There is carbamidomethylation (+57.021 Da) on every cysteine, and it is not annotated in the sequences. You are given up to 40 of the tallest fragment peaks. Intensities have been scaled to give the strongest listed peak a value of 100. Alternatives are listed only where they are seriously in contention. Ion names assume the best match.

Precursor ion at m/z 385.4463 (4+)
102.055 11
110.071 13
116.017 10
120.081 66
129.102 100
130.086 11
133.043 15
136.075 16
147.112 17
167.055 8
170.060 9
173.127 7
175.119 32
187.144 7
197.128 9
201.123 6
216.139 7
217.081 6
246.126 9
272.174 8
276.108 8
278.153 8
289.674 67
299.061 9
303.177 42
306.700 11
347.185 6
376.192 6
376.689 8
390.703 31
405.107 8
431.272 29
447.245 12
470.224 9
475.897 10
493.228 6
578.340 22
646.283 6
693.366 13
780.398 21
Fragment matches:
- 102.055: immonium E
- 120.081: immonium F
- 133.043: immonium C(cam)
- 173.127: internal-LS-CO
- 175.119: y1
- 201.123: internal-LS
- 216.139: y3++
- 289.674: y4++
- 303.177: y2
- 347.185: y5++
- 390.703: y6++
- 405.107: internal-DEC
- 431.272: y3
- 447.245: y7++
- 475.897: y11+++
- 578.340: y4
- 646.283: b5
- 693.366: y5
- 780.398: y6
Best candidate: LKDECLSDFKQR
P(correct): 99%
Modifications: only the fixed ones | Formula: C65H107N19O22S | Calculated monoisotopic mass: 1537.7559 Da | Bond coverage: 8 of 11 | Measured neutral mass: 1537.756 Da | Order taken from the database: K2-C5

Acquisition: In terms of species, the sample is from Homo sapiens. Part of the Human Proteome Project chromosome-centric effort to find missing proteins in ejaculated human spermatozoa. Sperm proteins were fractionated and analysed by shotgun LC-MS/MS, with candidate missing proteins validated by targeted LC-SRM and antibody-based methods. Recorded for this sample: material: ejaculated spermatozoa. Protease for the digest: trypsin. The fragmentation method was HCD.